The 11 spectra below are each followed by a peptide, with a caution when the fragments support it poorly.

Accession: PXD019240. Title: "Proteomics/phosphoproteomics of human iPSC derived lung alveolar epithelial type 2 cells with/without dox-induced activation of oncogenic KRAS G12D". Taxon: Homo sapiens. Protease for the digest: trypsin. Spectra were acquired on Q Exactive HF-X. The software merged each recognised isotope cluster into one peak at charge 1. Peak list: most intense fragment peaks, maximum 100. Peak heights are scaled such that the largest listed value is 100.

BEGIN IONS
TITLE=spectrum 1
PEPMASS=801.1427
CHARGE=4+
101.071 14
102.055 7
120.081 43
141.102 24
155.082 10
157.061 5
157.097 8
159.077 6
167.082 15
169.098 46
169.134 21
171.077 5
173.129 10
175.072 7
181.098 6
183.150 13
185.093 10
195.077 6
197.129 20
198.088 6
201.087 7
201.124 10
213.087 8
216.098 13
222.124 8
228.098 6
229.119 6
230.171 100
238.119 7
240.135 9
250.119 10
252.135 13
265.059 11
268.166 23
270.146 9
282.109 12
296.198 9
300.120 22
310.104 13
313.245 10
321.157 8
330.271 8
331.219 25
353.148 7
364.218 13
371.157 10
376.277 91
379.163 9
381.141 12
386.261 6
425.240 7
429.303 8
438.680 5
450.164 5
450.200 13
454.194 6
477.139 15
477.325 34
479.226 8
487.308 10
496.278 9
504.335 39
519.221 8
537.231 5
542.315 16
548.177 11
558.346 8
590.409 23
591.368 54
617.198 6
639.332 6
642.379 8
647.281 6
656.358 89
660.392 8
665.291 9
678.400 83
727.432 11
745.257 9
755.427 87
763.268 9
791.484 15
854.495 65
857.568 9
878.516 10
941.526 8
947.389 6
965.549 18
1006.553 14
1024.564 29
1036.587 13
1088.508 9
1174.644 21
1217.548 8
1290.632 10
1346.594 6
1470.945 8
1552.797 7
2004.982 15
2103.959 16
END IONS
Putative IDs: {"(tmt)-TPNNVVST(ph)PAPS(ph)PDASQLASSLSSQK(tmt)": "85%", "(tmt)-TPNNVVST(ph)PAPSPDAS(ph)QLASSLSSQK(tmt)": "15%"}
The peaks do not settle the modification site.
Share of listed intensity explained: 59%
Protein match: LIM domain only protein 7 (LMO7, Q8WWI1)
Location: 949-974
Neutral mass: 3200.542 Da
Peak assignments, taking the likeliest candidate: Q immonium 101.071; internal PA-CO 141.102; internal SS-H2O 157.061; internal AS 159.077; internal PA 169.098; internal SL-CO 173.129; internal SS 175.072; internal PD-CO 185.093; internal SQ-H2O 198.088; internal SL 201.124; internal PD 213.087; internal SQ 216.098; tag ion 230.171; internal PS(ph) 265.059; b1 331.219; internal PDAS 371.157; y1 376.277; internal PS(ph)PD 477.139; y2-NH3 487.308; y2 504.335; b3 542.315; internal PS(ph)PDA 548.177; y3 591.368; b4-NH3 639.332; b4 656.358; y4-H2O 660.392; y4 678.400; a5 727.432; b5 755.427; y5 791.484; b6 854.495; y6 878.516; b7 941.526; y7 965.549; b8-H3PO4 1024.564; y8 1036.587; b10 1290.632

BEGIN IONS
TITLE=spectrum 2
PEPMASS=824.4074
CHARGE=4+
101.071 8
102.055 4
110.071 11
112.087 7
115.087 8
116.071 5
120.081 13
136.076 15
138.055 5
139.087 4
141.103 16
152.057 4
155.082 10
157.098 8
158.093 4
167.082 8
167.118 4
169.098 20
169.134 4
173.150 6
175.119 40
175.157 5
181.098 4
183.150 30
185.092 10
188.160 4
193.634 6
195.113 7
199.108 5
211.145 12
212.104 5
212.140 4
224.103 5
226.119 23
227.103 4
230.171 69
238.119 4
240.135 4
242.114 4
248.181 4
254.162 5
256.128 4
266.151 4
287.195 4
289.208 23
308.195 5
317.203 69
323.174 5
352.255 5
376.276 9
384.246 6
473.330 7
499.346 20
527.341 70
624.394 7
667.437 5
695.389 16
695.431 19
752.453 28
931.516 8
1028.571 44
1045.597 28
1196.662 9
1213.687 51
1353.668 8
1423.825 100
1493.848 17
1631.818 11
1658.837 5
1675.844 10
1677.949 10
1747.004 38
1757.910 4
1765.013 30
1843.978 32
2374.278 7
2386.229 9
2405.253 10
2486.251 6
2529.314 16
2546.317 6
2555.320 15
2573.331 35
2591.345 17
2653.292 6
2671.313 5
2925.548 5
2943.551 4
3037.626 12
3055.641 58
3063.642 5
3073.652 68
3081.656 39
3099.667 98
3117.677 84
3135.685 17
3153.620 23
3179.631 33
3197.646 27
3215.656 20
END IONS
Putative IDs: {"(tmt)-SPLPAGPSSC(cam)TS(ph)PRS(ph)PLPAPPRPFLYR": "50%", "(tmt)-SPLPAGPS(ph)SC(cam)TSPRS(ph)PLPAPPRPFLYR": "15%", "(tmt)-SPLPAGPSS(ph)C(cam)TSPRS(ph)PLPAPPRPFLYR": "15%", "(tmt)-SPLPAGPSSC(cam)T(ph)SPRS(ph)PLPAPPRPFLYR": "5%"}
The peaks do not settle the modification site.
Protein match: Isoform 2 of Synaptopodin (SYNPO, Q8N3V7-2)
Location: 826-852
Neutral mass: 3293.600 Da
Peak assignments, taking the likeliest candidate: R-NH3 immonium 112.087; F immonium 120.081; Y immonium 136.076; y1-NH3 158.093; y1 175.119; internal GPS-H2O 224.103; internal PAG 226.119; tag ion 230.171; internal GPS 242.114; internal PAP 266.151; a1 289.208; b1 317.203; internal PAGP 323.174; a3 499.346; b3 527.341; b4 624.394; a5 667.437; y5 695.389; b5 695.431; b6 752.453; y7-NH3 931.516; y8-NH3 1028.571; y8 1045.597; y10-NH3 1196.662; y10 1213.687; b12-H3PO4 1353.668; y12 1423.825; y15 1843.978

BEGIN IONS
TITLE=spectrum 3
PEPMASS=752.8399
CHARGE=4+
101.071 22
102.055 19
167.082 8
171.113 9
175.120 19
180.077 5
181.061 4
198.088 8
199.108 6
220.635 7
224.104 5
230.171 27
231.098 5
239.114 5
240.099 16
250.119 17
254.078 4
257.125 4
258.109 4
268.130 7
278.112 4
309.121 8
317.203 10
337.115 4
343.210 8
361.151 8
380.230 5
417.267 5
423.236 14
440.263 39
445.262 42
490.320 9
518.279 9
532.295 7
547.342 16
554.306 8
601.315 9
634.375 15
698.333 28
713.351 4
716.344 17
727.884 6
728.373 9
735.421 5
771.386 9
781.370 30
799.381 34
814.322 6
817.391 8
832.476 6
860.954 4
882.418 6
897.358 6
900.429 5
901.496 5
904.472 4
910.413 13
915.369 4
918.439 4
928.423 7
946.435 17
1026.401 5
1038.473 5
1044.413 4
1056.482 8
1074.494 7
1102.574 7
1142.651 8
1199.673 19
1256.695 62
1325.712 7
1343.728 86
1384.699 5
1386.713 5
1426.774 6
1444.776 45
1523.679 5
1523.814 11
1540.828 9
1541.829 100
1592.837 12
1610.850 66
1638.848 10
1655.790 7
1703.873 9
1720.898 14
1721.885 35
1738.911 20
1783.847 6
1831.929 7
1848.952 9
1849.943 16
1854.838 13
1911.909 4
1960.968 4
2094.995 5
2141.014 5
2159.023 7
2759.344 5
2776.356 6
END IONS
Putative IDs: {"(tmt)-SSNPPARSQS(ph)SDTEQQS(ph)PTSGGGK(tmt)": "35%", "(tmt)-SSNPPARSQSS(ph)DTEQQS(ph)PTSGGGK(tmt)": "25%", "(tmt)-SSNPPARS(ph)QSSDTEQQS(ph)PTSGGGK(tmt)": "25%"}
The peaks do not settle the modification site.
Protein match: Eukaryotic translation initiation factor 4B (EIF4B, P23588)
Location: 488-511
Neutral mass: 3007.330 Da
Peak assignments, taking the likeliest candidate: Q immonium 101.071; E immonium 102.055; tag ion 230.171; b1 317.203; y3 490.320; b3 518.279; y4 547.342; y5 634.375; b12-H3PO4^2 713.351; y6 735.421; y7 832.476; y8-H3PO4 901.496; b12 1523.679; b14-H3PO4 1655.790; b15-H3PO4 1783.847; b16-H3PO4 1911.909

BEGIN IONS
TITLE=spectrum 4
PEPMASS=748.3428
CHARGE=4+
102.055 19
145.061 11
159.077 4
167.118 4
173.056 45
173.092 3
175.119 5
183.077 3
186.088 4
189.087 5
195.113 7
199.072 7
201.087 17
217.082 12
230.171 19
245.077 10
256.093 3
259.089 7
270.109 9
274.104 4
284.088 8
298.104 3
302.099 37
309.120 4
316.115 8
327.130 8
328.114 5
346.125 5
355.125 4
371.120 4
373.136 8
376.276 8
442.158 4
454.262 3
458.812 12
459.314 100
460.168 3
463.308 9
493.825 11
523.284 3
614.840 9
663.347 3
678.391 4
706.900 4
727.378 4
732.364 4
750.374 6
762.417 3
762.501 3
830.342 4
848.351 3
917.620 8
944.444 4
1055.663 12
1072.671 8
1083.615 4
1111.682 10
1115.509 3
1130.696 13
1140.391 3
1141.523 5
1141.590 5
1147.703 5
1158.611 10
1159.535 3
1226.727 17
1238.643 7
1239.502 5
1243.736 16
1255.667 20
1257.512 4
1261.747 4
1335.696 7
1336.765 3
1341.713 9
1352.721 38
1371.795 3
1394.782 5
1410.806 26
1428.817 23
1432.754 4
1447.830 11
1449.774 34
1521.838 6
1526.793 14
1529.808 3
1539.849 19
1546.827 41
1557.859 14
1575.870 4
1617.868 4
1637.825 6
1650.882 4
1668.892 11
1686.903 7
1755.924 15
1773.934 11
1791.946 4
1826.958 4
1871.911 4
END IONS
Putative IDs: {"(tmt)-SHS(ph)GTS(ph)PDNTAPPPPPPRPQPSHSR": "30%", "(tmt)-S(ph)HSGTS(ph)PDNTAPPPPPPRPQPSHSR": "25%", "(tmt)-SHS(ph)GT(ph)SPDNTAPPPPPPRPQPSHSR": "10%", "(tmt)-S(ph)HSGT(ph)SPDNTAPPPPPPRPQPSHSR": "10%"}
The peaks do not settle the modification site.
Neutral mass: 2989.342 Da
Peak assignments, taking the likeliest candidate: y1 175.119; tag ion 230.171; b2 454.262; b3-H3PO4 523.284; b6-H3PO4 848.351; b8-H2O 1140.391; y10-NH3 1141.590; y10 1158.611; y11-NH3 1238.643; y11 1255.667; y12-NH3 1335.696; y12 1352.721; y13-NH3 1432.754; y13 1449.774; y14-NH3 1529.808; y14 1546.827; y15 1617.868

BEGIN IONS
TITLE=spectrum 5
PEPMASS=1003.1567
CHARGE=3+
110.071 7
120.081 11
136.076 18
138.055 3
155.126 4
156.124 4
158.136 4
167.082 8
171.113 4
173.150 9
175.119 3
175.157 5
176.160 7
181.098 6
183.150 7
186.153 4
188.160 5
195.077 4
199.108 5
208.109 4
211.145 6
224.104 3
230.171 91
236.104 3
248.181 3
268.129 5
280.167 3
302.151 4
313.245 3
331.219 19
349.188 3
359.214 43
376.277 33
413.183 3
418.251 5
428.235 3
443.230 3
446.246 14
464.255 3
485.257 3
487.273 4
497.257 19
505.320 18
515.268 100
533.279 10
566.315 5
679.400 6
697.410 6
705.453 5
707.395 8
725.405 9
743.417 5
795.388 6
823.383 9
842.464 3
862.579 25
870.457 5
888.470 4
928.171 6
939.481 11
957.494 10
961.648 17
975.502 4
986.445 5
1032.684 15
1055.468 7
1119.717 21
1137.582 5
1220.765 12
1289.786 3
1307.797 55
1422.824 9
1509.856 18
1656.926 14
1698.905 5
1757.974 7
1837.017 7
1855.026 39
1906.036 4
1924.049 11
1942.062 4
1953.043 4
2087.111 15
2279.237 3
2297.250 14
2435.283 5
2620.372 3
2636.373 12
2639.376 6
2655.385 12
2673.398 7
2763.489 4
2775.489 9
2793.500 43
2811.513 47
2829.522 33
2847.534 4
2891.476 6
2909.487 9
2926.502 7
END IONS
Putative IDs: {"(tmt)-ESS(ph)PLYS(ph)PTFSDSTSAVK(tmt)EK(tmt)": "95%"}
Share of listed intensity explained: 61%
Protein match: Microtubule-associated protein 1B (MAP1B, P46821)
Location: 1791-1810
Neutral mass: 3006.448 Da
Peak assignments: F immonium 120.081; Y immonium 136.076; internal AV 171.113; internal PT-H2O 181.098; internal PL-CO 183.150; internal PT 199.108; internal PL 211.145; tag ion 230.171; a1 331.219; b1 359.214; y1 376.277; a2 418.251; b2-H2O 428.235; b2 446.246; y2 505.320; b3-H3PO4 515.268; b5-H3PO4 725.405; a5 795.388; b5 823.383; y3 862.579; b6-H3PO4 888.470; y4 961.648; b6 986.445; y5 1032.684; b7-H3PO4 1055.468; y6 1119.717; y7 1220.765; y8-H2O 1289.786; y8 1307.797; y9 1422.824; y10 1509.856; y11 1656.926; y12 1757.974; y13-H2O 1837.017; y13 1855.026; y14-H3PO4 1924.049; y15-H3PO4 2087.111; y17-H3PO4 2297.250

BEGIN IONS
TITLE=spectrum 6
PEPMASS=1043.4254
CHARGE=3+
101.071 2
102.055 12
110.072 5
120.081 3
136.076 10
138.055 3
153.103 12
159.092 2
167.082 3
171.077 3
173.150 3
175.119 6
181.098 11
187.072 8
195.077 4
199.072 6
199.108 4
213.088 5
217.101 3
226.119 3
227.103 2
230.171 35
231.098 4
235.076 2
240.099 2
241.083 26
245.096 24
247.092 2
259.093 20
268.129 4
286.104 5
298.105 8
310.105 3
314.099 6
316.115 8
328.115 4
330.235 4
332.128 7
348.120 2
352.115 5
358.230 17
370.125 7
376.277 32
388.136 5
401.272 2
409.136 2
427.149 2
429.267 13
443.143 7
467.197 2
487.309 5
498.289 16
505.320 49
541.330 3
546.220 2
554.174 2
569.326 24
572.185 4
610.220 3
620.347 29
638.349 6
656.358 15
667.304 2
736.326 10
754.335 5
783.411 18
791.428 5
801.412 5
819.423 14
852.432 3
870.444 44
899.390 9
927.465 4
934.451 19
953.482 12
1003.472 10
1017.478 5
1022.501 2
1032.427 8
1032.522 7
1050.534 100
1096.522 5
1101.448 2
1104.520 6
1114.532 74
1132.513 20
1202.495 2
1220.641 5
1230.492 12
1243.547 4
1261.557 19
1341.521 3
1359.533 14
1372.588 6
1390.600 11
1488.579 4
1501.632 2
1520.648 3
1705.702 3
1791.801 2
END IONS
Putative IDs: {"(tmt)-QAS(ph)ASYDS(ph)EEEEEGLPM(ox)SYDEK(tmt)": "99%"}
Share of listed intensity explained: 75%
Protein match: Bromodomain-containing protein 3 (BRD3, Q15059)
Location: 556-577
Neutral mass: 3127.254 Da
Peak assignments: Q immonium 101.071; E immonium 102.055; Y immonium 136.076; internal EG 187.072; internal PM(ox)-CO 217.101; tag ion 230.171; internal EE-CO 231.098; internal M(ox)S 235.076; internal EE-H2O 241.083; internal PM(ox) 245.096; internal EE 259.093; internal EEG-H2O 298.105; internal EEG 316.115; a1 330.235; internal PM(ox)S 332.128; b1 358.230; internal EEE-H2O 370.125; y1 376.277; internal EEE 388.136; a2 401.272; b2 429.267; y2-H2O 487.309; b3-H3PO4 498.289; y2 505.320; b4-H3PO4 569.326; internal PM(ox)SYD 610.220; y3 620.347; b5-H3PO4 656.358; b4 667.304; b5-H2O 736.326; b5 754.335; y4 783.411; b6-H3PO4 819.423; y5-H2O 852.432; y5 870.444; b6-H2O 899.390; b7-H3PO4 934.451; y6-CH4SO 953.482; y6 1017.478; b7 1032.427; y7-CH4SO 1050.534; y7-H2O 1096.522; b8-H3PO4 1101.448; y7 1114.532; y9-CH4SO 1220.641; b9-H3PO4 1230.492; b10-H3PO4 1359.533; b11-H3PO4 1488.579

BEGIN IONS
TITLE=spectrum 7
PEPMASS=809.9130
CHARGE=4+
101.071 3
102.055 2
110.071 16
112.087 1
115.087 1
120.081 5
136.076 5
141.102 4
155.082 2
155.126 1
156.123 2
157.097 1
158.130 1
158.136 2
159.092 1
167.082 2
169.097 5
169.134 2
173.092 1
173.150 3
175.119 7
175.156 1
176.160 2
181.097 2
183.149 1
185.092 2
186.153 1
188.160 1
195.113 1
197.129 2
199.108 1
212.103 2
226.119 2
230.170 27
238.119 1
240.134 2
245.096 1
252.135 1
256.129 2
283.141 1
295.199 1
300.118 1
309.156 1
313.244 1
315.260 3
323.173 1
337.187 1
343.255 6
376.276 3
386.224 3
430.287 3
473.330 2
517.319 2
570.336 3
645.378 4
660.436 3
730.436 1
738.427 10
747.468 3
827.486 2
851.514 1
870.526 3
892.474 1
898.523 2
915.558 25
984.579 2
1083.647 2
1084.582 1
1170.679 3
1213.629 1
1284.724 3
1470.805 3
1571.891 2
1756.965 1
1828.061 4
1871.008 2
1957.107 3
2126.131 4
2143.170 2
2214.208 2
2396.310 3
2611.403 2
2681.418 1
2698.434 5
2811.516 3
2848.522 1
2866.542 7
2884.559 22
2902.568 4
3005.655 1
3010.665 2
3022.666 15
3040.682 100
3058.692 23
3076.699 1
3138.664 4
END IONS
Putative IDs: {"(tmt)-LSSQIS(ph)AGEEK(tmt)WNSVS(ph)PASAGK(tmt)R": "98%"}
Share of listed intensity explained: 29%
Protein match: Protein LYRIC (MTDH, Q86UE4)
Location: 293-315
Neutral mass: 3235.623 Da
Peak assignments: Q immonium 101.071; E immonium 102.055; R-NH3 immonium 112.087; W immonium 159.092; y1 175.119; tag ion 230.170; internal PAS-H2O 238.119; internal PAS 256.129; a1 315.260; b1 343.255; b2 430.287; b3 517.319; b4 645.378; y4 660.436; y5-NH3 730.436; y5 747.468; b6-H3PO4 827.486; b7-H3PO4 898.523; y7 915.558; y8-H3PO4 984.579; y9-H3PO4 1083.647; b9-H3PO4 1084.582; y10-H3PO4 1170.679; b10-H3PO4 1213.629; y11-H3PO4 1284.724; y12-H3PO4 1470.805; b12-H3PO4 1756.965; y13-H3PO4 1828.061; b13-H3PO4 1871.008; y14-H3PO4 1957.107; y16-H3PO4 2143.170; y17-H3PO4 2214.208

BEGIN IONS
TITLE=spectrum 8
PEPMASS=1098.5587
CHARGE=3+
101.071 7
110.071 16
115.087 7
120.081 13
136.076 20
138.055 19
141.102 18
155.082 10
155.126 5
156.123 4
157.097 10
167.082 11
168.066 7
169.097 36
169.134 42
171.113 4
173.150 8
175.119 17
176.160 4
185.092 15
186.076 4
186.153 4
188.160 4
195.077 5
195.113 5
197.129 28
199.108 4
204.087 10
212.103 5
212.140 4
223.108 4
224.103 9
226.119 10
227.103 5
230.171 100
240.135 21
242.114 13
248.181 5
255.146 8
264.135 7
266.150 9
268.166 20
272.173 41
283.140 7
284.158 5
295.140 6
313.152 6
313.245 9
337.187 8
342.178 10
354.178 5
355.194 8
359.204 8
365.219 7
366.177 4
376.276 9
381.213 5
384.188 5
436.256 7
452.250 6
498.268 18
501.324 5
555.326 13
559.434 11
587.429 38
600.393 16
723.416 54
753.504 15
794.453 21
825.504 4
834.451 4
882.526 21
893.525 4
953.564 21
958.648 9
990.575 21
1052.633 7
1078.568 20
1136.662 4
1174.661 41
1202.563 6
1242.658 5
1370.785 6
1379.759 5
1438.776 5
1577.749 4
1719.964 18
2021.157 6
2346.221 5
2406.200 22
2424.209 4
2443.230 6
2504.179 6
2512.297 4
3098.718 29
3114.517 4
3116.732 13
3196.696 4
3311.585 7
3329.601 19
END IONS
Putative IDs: {"(tmt)-K(tmt)PS(ph)PSESPEPWK(tmt)PFPAVS(ph)PEPR": "80%", "(tmt)-K(tmt)PSPS(ph)ESPEPWK(tmt)PFPAVS(ph)PEPR": "5%"}
The peaks do not settle the modification site.
Protein match: Chromosome alignment-maintaining phosphoprotein 1 (CHAMP1, Q96JM3)
Location: 280-301
Neutral mass: 3292.654 Da
Peak assignments, taking the likeliest candidate: F immonium 120.081; y1 175.119; tag ion 230.171; y2-NH3 255.146; y2 272.173; y3-NH3 384.188; y4 498.268; a1 559.434; b1 587.429; b3-H3PO4 753.504; b3-NH3 834.451; y10-H3PO4 1078.568; b9-H3PO4 1379.759

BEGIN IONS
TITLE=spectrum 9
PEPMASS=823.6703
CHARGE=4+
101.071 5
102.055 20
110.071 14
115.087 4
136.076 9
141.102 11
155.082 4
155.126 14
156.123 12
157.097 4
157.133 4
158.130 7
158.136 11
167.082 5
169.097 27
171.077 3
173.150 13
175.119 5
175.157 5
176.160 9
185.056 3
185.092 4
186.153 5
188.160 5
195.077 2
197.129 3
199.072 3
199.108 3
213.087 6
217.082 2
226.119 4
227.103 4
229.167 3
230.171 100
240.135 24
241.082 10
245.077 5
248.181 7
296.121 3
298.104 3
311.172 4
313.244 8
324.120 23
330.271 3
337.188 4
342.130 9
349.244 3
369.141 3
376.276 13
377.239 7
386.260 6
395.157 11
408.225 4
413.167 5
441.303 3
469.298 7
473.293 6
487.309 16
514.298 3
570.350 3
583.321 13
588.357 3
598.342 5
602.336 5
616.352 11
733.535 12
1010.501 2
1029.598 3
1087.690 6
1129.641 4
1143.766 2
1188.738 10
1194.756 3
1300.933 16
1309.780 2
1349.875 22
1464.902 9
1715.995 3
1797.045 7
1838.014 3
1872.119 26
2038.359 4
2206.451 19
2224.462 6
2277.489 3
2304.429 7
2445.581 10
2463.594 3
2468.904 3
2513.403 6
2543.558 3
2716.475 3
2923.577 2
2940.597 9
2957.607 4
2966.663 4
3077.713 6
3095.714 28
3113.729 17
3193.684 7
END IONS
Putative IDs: {"(tmt)-FHS(ph)PSTTWS(ph)PNK(tmt)DTPQEK(tmt)K(tmt)": "60%", "(tmt)-FHS(ph)PS(ph)TTWSPNK(tmt)DTPQEK(tmt)K(tmt)": "10%", "(tmt)-FHS(ph)PST(ph)TWSPNK(tmt)DTPQEK(tmt)K(tmt)": "10%", "(tmt)-FHS(ph)PSTT(ph)WSPNK(tmt)DTPQEK(tmt)K(tmt)": "10%"}
The peaks do not settle the modification site.
Protein match: Protein SCAF11 (SCAF11, Q99590)
Location: 794-812
Neutral mass: 3290.652 Da
Peak assignments, taking the likeliest candidate: Q immonium 101.071; E immonium 102.055; H immonium 110.071; tag ion 230.171; a1 349.244; y1 376.276; b1 377.239; y4-NH3^2 487.309; b2 514.298; b3-H3PO4 583.321; y2 733.535; y5 1087.690; y6 1188.738; y10 1872.119; y16-H3PO4 2513.403

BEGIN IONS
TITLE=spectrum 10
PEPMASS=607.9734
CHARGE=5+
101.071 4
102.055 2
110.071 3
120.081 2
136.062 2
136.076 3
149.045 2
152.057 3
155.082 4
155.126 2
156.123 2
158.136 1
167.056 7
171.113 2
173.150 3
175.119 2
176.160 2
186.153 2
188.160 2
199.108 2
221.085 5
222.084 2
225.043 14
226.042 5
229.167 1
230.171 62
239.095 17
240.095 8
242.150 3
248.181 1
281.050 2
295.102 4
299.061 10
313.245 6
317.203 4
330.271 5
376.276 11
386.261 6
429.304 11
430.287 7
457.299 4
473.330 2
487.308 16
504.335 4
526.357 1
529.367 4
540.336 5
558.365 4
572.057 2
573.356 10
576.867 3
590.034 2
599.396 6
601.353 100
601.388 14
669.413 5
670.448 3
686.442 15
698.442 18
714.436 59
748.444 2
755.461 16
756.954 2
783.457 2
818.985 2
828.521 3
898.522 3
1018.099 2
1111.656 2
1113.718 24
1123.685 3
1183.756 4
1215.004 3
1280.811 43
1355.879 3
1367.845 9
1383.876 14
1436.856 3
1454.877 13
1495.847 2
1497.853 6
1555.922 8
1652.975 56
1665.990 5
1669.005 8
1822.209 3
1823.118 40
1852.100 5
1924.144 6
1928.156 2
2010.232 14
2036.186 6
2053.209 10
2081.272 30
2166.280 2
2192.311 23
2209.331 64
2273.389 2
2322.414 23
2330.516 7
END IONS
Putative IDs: {"(tmt)-SLGNILQAK(tmt)PTSSPAK(tmt)GPPQK(tmt)": "99%"}
Share of listed intensity explained: 70%
Protein match: Treacle protein (TCOF1, Q13428)
Location: 571-591
Neutral mass: 3034.831 Da
Peak assignments: Q immonium 101.071; internal GP 155.082; internal LG 171.113; internal PT 199.108; tag ion 230.171; internal LQ 242.150; b1 317.203; y1 376.276; internal AK(tmt) 429.304; b2 430.287; b3 487.308; y2 504.335; internal AK(tmt)P 526.357; a4 573.356; b4 601.353; y3 601.388; internal LQAK(tmt) 670.448; a5 686.442; y4 698.442; b5 714.436; y5 755.461; y7 1183.756; y8 1280.811; a9 1355.879; y9 1367.845; b9 1383.876; y10-H2O 1436.856; y10 1454.877; y11 1555.922; y12 1652.975; b12 1669.005; b15 1924.144; y13 2010.232; y14 2081.272; y15-NH3 2192.311; y15 2209.331; y16 2322.414

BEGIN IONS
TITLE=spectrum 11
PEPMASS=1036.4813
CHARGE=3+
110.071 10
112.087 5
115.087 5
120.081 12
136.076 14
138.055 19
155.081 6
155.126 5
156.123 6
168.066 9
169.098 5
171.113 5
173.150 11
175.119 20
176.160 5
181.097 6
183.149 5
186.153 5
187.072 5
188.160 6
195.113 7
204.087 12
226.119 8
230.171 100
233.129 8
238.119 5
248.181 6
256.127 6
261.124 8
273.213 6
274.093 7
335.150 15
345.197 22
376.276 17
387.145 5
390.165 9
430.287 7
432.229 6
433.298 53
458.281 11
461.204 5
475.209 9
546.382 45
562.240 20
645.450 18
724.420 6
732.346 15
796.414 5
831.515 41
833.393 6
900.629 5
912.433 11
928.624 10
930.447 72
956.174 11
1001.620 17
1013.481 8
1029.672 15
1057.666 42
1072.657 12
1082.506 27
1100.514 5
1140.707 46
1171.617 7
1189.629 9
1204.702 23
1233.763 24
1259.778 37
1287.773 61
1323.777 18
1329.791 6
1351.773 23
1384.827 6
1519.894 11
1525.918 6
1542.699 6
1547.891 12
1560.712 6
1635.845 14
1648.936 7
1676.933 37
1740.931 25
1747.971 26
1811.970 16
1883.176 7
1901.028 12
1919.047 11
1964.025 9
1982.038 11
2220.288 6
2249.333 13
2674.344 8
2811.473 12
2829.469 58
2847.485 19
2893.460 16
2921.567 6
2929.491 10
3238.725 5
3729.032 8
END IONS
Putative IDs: {"(tmt)-DILK(tmt)EM(ox)FPYEAST(ph)PTGISAS(ph)C(cam)R": "70%", "(tmt)-DILK(tmt)EM(ox)FPYEAST(ph)PTGIS(ph)ASC(cam)R": "15%", "(tmt)-DILK(tmt)EM(ox)FPYEAS(ph)TPTGISAS(ph)C(cam)R": "10%"}
The peaks do not settle the modification site.
Protein match: Lamina-associated polypeptide 2, isoforms beta/gamma (TMPO, P42167)
Location: 343-364
Neutral mass: 3106.422 Da
Peak assignments, taking the likeliest candidate: R-NH3 immonium 112.087; F immonium 120.081; Y immonium 136.076; y1 175.119; tag ion 230.171; internal PTG-H2O 238.119; internal PTG 256.127; y2 335.150; b1 345.197; internal PYE 390.165; a2 430.287; b2 458.281; internal PYEA 461.204; y4-H3PO4 475.209; y5-H3PO4 562.240; y7-H3PO4 732.346; y8-H3PO4 833.393; a4 900.629; b4 928.624; y9-H3PO4 930.447; a5 1029.672; b5 1057.666; b6-CH4SO 1140.707; b6 1204.702; b7-CH4SO 1287.773; a7 1323.777; b7 1351.773; b8-CH4SO 1384.827; b9-CH4SO 1547.891; b10-CH4SO 1676.933; b10 1740.931; b11-CH4SO 1747.971; b11 1811.970; b13-H3PO4 1982.038